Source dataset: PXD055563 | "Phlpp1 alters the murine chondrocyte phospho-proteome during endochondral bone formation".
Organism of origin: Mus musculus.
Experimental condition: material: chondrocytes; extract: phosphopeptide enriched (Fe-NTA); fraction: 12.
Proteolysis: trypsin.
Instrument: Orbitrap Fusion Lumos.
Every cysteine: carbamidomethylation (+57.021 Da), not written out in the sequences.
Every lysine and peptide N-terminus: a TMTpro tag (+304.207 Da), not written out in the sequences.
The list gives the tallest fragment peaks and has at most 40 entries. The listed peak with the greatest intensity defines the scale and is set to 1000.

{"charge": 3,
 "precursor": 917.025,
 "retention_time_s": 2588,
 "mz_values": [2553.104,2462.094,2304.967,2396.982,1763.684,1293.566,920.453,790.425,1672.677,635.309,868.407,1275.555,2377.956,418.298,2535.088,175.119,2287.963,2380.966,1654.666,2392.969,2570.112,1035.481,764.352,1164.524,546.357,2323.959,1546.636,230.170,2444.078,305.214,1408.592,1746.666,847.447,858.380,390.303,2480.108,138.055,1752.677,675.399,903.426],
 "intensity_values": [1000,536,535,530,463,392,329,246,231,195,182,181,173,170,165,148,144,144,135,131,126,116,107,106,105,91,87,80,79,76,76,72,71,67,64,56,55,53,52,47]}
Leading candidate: LQEDGCS[+79.9663]S[+79.9663]DEEDREGSTSQR
Certainty: 0.99
Theoretical neutral mass: 2748.0544 Da; Intensity explained: 33%; From protein: Probable ATP-dependent RNA helicase DHX34 (Dhx34, A0A0R4J217); Position in protein: 743-762; Precursor neutral mass: 2748.053 Da; Order taken from the database: C6-S8, G15-Q19
Peak labels:
m/z 175.119: y(1)
m/z 305.214: tag ion
m/z 390.303: a(1)
m/z 418.298: b(1)
m/z 546.357: b(2)
m/z 635.309: y(6)
m/z 675.399: b(3)
m/z 764.352: y(7)
m/z 790.425: b(4)
m/z 847.447: b(5)
m/z 903.426: y(8)-NH3
m/z 920.453: y(8)
m/z 1035.481: y(9)
m/z 1164.524: y(10)
m/z 1275.555: y(11)-H2O
m/z 1293.566: y(11)
m/z 1408.592: y(12)